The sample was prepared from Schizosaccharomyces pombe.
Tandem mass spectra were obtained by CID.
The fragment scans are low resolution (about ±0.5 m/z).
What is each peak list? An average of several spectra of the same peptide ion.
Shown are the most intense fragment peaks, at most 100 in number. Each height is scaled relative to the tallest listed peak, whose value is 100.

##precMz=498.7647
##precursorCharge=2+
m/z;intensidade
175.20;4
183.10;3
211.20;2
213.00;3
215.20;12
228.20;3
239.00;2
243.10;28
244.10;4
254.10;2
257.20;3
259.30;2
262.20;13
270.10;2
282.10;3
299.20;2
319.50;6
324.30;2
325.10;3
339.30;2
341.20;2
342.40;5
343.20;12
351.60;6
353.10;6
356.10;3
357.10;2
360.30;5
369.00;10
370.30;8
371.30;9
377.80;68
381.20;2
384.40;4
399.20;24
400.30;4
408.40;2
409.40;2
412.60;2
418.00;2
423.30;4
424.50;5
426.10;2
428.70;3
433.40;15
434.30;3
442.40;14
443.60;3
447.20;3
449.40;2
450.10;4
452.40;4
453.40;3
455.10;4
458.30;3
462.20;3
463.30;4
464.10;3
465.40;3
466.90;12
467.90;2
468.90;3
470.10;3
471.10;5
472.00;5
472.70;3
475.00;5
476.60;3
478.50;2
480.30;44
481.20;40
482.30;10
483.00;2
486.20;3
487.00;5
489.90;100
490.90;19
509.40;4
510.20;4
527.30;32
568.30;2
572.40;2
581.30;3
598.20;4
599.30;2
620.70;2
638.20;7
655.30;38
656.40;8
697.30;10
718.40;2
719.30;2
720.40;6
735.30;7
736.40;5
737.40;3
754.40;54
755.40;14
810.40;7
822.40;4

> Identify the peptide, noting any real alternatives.
* IEVQQHSR | 99%

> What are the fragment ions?
489.90 = precursor-H2O^2; 377.80 = y6^2; 754.40 = y6; 655.30 = y5; 527.30 = y4; 243.10 = b2; 399.20 = y3; 433.40 = y7-H2O^2; 755.40 = y6 isotope; 442.40 = y7^2; 262.20 = y2; 215.20 = a2; 656.40 = y5 isotope; 735.30 = b6; 175.20 = y1; 400.30 = y3 isotope; 822.40 = b7; 581.30 = b5-NH3; 718.40 = b6-NH3

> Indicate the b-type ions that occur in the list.
b2, b6 and b7.

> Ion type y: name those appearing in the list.
y1, y2, y3, y4, y5, y6 and y7.

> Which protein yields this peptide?
Large ribosomal subunit protein eL43A (rpl4301, Q9HGL8), residues 29 to 36; the same sequence is also encoded elsewhere (other genes: 1).

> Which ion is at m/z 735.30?
Assignment for m/z 735.30: b6, i.e. the first 6 residues (IEVQQH), charge 1+.